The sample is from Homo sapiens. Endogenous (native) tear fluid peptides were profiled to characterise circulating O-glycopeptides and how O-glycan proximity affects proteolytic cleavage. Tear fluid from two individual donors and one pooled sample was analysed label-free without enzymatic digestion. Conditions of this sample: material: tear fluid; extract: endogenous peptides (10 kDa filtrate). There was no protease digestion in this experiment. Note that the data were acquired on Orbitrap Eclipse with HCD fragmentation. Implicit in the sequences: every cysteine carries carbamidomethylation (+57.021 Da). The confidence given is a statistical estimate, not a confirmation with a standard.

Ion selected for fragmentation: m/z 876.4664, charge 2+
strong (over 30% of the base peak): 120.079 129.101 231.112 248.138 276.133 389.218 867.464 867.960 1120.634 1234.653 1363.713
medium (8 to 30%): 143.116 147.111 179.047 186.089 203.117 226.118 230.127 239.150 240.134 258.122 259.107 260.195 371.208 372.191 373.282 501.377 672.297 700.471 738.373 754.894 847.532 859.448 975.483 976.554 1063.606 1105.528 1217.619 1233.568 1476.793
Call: QFIENGSEFAQKLLK (prob. 99%)
Mods: none | Calculated monoisotopic mass: 1750.9254 Da | Precursor mass error: -4.1 ppm | Protein's organism: Homo sapiens | Residues the ladder does not order: Q1-F2, E4-N5, S7-E8, A10-Q11
Annotation: 120.079 = imm(F) | 129.101 = y1-18 | 147.111 = y1 | 248.138 = a2 | 258.122 = b2-18 | 259.107 = b2-17 | 260.195 = y2 | 276.133 = b2 | 371.208 = b3-18 | 372.191 = b3-17 | 373.282 = y3 | 389.218 = b3 | 501.377 = y4 | 672.297 = b6-17 | 700.471 = y6 | 738.373 = b13-17^2+ | 847.532 = y7 | 867.464 = precursor-18^2+ | 867.960 = precursor-17^2+ | 1063.606 = y9 | 1120.634 = y10 | 1233.568 = b11-18 | 1363.713 = y12 | 1476.793 = y13